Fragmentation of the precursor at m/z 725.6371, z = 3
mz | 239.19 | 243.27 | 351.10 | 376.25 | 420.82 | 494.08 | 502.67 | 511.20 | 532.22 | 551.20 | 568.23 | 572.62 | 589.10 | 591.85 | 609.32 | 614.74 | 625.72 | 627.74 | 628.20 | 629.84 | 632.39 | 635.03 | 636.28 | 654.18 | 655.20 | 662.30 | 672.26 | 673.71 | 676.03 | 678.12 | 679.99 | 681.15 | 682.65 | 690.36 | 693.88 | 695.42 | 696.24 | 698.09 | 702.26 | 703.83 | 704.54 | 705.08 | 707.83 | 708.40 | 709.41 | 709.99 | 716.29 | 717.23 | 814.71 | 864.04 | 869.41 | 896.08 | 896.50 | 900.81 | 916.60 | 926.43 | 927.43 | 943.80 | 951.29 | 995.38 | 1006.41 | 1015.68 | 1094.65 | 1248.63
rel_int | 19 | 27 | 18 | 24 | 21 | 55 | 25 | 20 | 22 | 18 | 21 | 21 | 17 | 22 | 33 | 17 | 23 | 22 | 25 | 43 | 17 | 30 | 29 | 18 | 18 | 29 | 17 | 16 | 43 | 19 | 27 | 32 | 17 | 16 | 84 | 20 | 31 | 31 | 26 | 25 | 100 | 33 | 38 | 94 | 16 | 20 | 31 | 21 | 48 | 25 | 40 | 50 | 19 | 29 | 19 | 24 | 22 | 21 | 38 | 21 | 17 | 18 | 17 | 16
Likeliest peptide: AANKYM[Oxidation]C[Carbamidomethyl]PC[Carbamidomethyl]HGSQYDATGK, probable, 90%
PTMs: oxidation on M6, carbamidomethylation on C7 and carbamidomethylation on C9
Elemental formula: C89H135N27O31S3
Calculated monoisotopic mass: 2173.8979 Da
Intensity explained: 19%
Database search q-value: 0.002
From protein: plastoquinol--plastocyanin reductase (AB1Y20_010251, A0AB34K3G1)
Protein positions: 156-174
Organism: Prymnesium parvum
Residues whose order the peaks leave open: A2-K4, C7-C9, S12-D15, A16-K19
Peaks accounted for: 239.19 is b3-H2O; 376.25 is y4; 532.22 is y10²⁺; 625.72 is b10²⁺; 654.18 is y6 or b11²⁺; 695.42 is b6; 702.26 is y18³⁺; 814.71 is y14²⁺; 869.41 is y8; 896.08 is y15²⁺; 900.81 is b15²⁺; 926.43 is y9

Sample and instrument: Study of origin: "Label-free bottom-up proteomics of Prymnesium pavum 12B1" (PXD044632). The sample was obtained from Prymnesium parvum. The sample: strain: 12B1; material: lyophilized cell pellet; extract: tryptic peptides (urea/SDS lysate). The sample was digested using trypsin. Acquisition: CID on Orbitrap Fusion. Fragment masses are of low resolution, good to about 0.5 m/z.